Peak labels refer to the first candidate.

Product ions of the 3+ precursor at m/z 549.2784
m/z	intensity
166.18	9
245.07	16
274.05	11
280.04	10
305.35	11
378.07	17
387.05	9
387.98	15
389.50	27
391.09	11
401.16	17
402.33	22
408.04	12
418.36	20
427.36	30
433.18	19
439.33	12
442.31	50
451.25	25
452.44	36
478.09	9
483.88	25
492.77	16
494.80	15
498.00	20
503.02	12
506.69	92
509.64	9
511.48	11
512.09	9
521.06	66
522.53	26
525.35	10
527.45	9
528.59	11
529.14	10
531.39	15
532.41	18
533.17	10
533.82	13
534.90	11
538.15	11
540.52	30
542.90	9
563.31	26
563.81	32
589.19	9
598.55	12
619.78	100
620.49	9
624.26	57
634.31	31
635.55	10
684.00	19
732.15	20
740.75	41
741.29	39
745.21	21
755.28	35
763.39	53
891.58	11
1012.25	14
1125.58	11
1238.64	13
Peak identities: {"y1": 166.18, "y2": 280.04, "y3-NH3": 391.09, "y3": 408.04, "b5-H2O^2+": 433.18, "b5^2+": 442.31, "b6^2+": 506.69, "y4": 521.06, "b7^2+": 563.31, "b8^2+": 619.78, "b3": 624.26, "y5": 634.31, "b9^2+": 684.00, "b10^2+": 740.75, "b4": 755.28, "y6": 763.39, "b7": 1125.58, "b8": 1238.64}
Likeliest peptide: [TMTpro]-FGDMQEIIQNF (0.99)
Theoretical neutral mass: 1644.8142 Da | Mass error: -0.5 ppm | Cleavages seen: 8 of 10 | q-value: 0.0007

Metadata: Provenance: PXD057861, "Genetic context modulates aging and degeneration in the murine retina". This sample is of Mus musculus origin. Recorded for this sample: material: retina; mixed conditions: nine mouse strains at 4, 12 and 18 months, both sexes, plus pooled carrier channel. Protease used: trypsin. Recorded with CID fragmentation (instrument: Orbitrap Eclipse). MS2 resolution: low (0.5 m/z tolerance).